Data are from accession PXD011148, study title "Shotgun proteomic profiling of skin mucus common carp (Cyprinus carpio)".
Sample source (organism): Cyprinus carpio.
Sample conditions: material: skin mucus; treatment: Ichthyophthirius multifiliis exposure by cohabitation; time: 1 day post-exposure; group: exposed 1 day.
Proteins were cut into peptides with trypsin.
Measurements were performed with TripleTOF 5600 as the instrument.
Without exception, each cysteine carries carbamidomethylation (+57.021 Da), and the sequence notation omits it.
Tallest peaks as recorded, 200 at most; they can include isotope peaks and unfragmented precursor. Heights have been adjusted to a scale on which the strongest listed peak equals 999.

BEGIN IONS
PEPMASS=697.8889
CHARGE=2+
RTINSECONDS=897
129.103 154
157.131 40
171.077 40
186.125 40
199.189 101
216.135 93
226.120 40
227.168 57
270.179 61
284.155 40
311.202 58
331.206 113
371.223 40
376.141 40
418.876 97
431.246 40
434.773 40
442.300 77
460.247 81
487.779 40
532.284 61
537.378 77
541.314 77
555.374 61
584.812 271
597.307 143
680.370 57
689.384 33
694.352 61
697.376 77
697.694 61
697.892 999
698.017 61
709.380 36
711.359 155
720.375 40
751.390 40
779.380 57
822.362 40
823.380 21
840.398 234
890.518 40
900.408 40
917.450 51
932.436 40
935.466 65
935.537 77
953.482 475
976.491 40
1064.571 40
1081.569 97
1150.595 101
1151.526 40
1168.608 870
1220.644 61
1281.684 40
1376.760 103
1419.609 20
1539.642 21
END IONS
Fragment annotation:
331.206,y3
460.247,y4
597.307,y5
711.359,y6
840.398,y7
953.482,y8
1081.569,y9
1168.608,y10
584.812,y10++
1281.684,y11
442.300,b4
555.374,b5
935.537,b8
1064.571,b9
1220.644,b11
823.380,y7-NH3
935.466,y8-H2O
532.284,y9-H2O++
1150.595,y10-H2O
537.378,b5-H2O
689.384,prec-NH3++
697.892,prec++
216.135,internal-SK
Peptide: IISKLENHEGVR
Probability: 0.99
Mods: none; Elemental formula: C60H103N19O19; Precursor mass error: -3.2 ppm; Share of listed intensity explained: 69%; Bond coverage: 10 of 11; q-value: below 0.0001; Observed mass: 1393.763 Da; Residues the ladder does not order: G10-V11